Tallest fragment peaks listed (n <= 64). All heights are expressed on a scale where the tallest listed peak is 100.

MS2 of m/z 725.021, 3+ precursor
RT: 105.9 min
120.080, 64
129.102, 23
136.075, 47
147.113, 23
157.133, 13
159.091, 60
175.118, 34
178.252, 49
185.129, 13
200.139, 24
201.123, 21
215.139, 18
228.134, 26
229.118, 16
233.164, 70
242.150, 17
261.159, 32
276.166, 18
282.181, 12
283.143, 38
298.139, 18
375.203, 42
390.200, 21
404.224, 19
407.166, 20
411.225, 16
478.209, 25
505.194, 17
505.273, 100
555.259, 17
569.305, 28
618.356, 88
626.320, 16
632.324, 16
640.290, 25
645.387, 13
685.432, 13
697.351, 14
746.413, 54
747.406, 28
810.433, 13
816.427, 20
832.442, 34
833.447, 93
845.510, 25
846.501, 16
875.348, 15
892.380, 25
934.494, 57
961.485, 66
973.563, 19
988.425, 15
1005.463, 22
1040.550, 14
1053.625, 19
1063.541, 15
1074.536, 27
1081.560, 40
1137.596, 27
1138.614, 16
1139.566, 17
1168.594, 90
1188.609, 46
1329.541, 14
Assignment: YGWAWNNISFTSQLTQTR
P(correct): 99%
Molecular formula: C99H141N27O29
Monoisotopic mass: 2172.0389 Da
Matched intensity: 53%
Bonds covered: 13 of 17
Measured neutral mass: 2172.041 Da
Fragment ions: y4 = 505.273 | y7 = 833.447 | y10 = 1168.594 | y5 = 618.356 | imm. F = 120.080 | imm. W = 159.091 | y8 = 934.494 | y6 = 746.413 | imm. Y = 136.075 | y9 = 1081.560 | y1 = 175.118 | internal NI = 228.134 | b4 = 478.209 | b7 = 892.380 | internal NI-28 = 200.139 | b8 = 1005.463 | internal IS = 201.123 | b3 = 407.166 | y7-17 = 816.427 | y3 = 404.224 | y2 = 276.166 | internal LT = 215.139 | internal QL = 242.150 | b8-17 = 988.425 | b7-17 = 875.348 | y9-18 = 1063.541

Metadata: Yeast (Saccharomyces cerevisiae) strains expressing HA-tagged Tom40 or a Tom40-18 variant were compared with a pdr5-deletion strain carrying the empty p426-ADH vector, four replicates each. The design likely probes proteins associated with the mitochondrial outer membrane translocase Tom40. Recorded for this sample: organism: Saccharomyces cerevisiae. Proteins were subjected to digestion with trypsin. Spectra were acquired by HCD fragmentation.